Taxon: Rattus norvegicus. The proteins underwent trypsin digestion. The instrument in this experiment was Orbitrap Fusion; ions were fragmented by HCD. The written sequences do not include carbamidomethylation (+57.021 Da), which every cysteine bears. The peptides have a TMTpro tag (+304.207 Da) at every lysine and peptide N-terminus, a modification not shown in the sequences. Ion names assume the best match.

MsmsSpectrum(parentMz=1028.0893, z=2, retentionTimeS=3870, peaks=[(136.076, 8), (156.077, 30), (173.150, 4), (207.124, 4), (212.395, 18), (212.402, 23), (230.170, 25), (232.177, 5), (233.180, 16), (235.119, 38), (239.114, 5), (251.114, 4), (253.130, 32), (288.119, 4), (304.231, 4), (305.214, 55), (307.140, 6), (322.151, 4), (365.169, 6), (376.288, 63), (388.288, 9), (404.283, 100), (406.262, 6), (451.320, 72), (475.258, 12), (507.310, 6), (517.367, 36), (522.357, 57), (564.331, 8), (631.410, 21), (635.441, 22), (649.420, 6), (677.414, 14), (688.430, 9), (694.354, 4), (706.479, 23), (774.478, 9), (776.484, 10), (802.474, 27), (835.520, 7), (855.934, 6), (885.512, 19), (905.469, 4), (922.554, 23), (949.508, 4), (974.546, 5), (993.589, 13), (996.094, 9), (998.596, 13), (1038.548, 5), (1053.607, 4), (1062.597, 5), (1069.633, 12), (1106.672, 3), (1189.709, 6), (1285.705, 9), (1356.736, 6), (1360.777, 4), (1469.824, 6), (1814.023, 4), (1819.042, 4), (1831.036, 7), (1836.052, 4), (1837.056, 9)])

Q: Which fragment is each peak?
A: 451.32 [y1], 522.36 [y2], 635.44 [y3], 706.48 [y4], 835.52 [y5], 922.55 [y6], 993.59 [y7], 1106.67 [y8], 404.28 [b1], 517.37 [b2], 631.41 [b3], 688.43 [b4], 802.47 [b5], 949.51 [b6], 1062.60 [b7], 1189.71 [y9-CH4SO], 1360.78 [y11-CH4SO], 885.51 [b6-CH4SO], 998.60 [b7-CH4SO], 1069.63 [b8-CH4SO], 1285.71 [b10-CH4SO], 1356.74 [b11-CH4SO], 1469.82 [b12-CH4SO], 376.29 [a1], 774.48 [a5], 996.09 [precursor-CH4SO^2+], 288.12 [internal ASE], 305.21 [intact tag]

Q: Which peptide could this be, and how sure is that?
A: VLNGNM[Oxidation]LASEALAK 99%

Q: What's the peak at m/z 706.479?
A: m/z 706.479 corresponds to y4, i.e. the last 4 residues (ALAK), charge 1+.